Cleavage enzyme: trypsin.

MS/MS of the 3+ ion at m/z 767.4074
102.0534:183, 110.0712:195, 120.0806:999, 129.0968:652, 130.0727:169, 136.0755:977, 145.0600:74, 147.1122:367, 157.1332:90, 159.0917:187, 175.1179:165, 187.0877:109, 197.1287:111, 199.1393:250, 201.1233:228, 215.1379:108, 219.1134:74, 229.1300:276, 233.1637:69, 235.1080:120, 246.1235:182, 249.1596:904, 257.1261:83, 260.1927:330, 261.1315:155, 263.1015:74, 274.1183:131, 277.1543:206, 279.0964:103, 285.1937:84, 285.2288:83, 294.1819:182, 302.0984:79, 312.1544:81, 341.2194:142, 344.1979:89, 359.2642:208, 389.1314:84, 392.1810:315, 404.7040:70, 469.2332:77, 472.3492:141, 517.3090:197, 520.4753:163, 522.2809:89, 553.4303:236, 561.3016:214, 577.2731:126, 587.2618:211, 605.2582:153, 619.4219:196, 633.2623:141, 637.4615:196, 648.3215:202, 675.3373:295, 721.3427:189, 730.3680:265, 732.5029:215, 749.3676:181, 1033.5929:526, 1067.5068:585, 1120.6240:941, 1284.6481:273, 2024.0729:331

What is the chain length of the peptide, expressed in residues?
It has 20 residues.

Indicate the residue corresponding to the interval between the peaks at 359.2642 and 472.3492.
Gap of 113.0850 observed, consistent with residue mass 113.0841 for leucine or isoleucine (L/I).

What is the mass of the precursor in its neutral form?
Result 2299.200 Da; calc: (m/z − 1.00728) × 3.

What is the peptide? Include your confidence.
IYDIDKDGFISN[+0.9840]GELFIVLK [95%]

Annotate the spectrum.
| m/z | ion |
|---|---|
| 102.0534 | imm. E |
| 120.0806 | imm. F |
| 136.0755 | imm. Y |
| 147.1122 | y1 |
| 201.1233 | IS internal |
| 249.1596 | a2 |
| 260.1927 | y2 |
| 277.1543 | b2 |
| 279.0964 | YD internal |
| 302.0984 | N[+0.9840]GE internal |
| 359.2642 | y3 |
| 389.1314 | SN[+0.9840]GE internal |
| 392.1810 | b3 |
| 472.3492 | y4 |
| 517.3090 | y9²⁺ |
| 619.4219 | y5 |
| 730.3680 | b6-H2O |
| 732.5029 | y6 |
| 1033.5929 | y9 |
| 1067.5068 | b9 |
| 1120.6240 | y10 |
| 2024.0729 | y18 |

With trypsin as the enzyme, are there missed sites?
The count is 1, after K6.

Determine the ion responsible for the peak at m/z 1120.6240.
The ion observed at m/z 1120.6240 is y10. It represents the last 10 residues (SNGELFIVLK), charge 1+.